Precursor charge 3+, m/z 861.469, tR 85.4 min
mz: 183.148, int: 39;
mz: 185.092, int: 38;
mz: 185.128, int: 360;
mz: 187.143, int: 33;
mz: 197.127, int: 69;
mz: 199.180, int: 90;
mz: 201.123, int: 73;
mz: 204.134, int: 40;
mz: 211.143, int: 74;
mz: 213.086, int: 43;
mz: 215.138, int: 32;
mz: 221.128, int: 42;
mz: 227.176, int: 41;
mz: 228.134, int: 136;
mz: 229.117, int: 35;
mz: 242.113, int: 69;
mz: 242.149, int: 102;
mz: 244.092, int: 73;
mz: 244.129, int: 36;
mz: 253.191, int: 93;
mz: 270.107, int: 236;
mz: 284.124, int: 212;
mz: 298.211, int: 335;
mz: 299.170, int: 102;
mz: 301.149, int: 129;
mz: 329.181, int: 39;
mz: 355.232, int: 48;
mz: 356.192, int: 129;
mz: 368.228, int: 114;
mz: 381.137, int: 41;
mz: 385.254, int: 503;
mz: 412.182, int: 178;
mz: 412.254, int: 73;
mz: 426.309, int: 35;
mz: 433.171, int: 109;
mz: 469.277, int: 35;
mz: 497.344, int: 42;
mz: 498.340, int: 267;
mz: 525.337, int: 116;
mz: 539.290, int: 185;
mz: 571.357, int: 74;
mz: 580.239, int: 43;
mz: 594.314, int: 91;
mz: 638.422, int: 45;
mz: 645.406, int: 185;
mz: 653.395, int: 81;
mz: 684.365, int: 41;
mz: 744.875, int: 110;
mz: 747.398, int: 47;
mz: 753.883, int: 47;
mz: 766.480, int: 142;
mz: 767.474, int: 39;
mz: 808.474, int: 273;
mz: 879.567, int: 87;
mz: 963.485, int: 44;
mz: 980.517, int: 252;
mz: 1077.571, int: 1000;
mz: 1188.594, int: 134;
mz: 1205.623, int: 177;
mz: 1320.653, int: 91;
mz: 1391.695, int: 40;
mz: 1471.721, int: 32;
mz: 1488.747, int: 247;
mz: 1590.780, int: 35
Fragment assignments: 385.254 [y3], 498.340 [y4], 645.406 [y5], 808.474 [y6], 980.517 [y7], 1077.571 [y8], 539.290 [y8++], 1205.623 [y9], 1320.653 [y10], 1391.695 [y11], 1488.747 [y12], 744.875 [y12++], 185.128 [b2], 298.211 [b3], 525.337 [b6], 638.422 [b7], 766.480 [b8], 879.567 [b9], 368.228 [y3-NH3], 963.485 [y7-NH3], 1188.594 [y9-NH3], 594.314 [y9-H2O++], 1471.721 [y12-NH3], 497.344 [a6], 183.148 [internal LP-CO], 199.180 [internal LL-CO], 211.143 [internal LP], 227.176 [internal LL], 228.134 [internal IN], 242.113 [internal PD(+57.02)-CO], 242.149 [internal IQ], 244.092 [internal DQ], 270.107 [internal PD(+57.02)], 284.124 [internal PAD], 299.170 [internal GIQ], 329.181 [internal INT], 355.232 [internal IQI], 356.192 [internal QIN], 412.182 [internal PADQ], 412.254 [internal GIQI], 433.171 [internal PD(+57.02)Y], 469.277 [internal IQIN], 580.239 [internal PD(+57.02)YF]
Call: IALLGGIQINTPADQPD(+57.02)YFLPLR (fairly confident)
Modifications: carbamidomethylation on D17
Bond coverage: 16 of 22
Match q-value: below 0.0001
Measured neutral mass: 2581.385 Da
Residues the ladder does not order: I1-A2, L4-G6, N10-T11, P21-R23

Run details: This sample is of Phaeodactylum tricornutum origin. Sample details: material: cells. Digestion was done with trypsin. What were the spectra measured on? Q Exactive Plus.